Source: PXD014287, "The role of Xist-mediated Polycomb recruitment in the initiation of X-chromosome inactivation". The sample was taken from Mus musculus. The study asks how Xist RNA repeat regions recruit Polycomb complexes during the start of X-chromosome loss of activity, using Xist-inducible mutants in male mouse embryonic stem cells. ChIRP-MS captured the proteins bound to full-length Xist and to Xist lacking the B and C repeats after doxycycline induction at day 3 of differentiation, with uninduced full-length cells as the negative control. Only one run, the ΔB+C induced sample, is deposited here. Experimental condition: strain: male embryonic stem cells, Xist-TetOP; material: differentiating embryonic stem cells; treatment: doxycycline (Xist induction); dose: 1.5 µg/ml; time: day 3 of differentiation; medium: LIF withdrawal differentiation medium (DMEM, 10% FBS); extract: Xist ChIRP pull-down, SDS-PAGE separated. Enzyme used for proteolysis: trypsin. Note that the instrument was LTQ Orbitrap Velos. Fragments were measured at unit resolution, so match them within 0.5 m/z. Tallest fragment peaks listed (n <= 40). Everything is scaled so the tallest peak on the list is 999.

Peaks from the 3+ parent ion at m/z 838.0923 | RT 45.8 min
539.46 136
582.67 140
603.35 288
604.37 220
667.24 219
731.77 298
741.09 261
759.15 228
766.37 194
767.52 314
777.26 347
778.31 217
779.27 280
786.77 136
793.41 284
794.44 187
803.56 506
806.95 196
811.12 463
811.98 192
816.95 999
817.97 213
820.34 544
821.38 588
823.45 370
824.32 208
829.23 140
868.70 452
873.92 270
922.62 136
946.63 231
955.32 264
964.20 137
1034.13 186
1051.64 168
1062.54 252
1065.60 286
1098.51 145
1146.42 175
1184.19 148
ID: GYVKDVDDGLKAAEEVGYPVM[Oxidation]IK (0.90)
Calculated mass: 2511.2567 Da
Cleavages seen: 9 of 22
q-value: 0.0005
Protein match: Acetyl-CoA carboxylase 1 (Acaca, Q5SWU9)
Stretches of unproven order: G1-D7, G9-L10, K11-A13, P19-K23
Ion assignments: 603.35 y5+ | 766.37 y6+ +Y | 823.45 y7+ +G | 922.62 y8+ +V | 1051.64 y9+ +E | 811.12 y15++ | 868.70 y16++ +D | 777.26 b7+ | 1062.54 b10+ +DGL | 667.24 b13++ +KAA | 873.92 b17++ | 955.32 b18++ +Y | 946.63 b18-H2O++ | 731.77 b14++ or y20+++ | 778.31 b7+ isotope | 824.32 y7+ isotope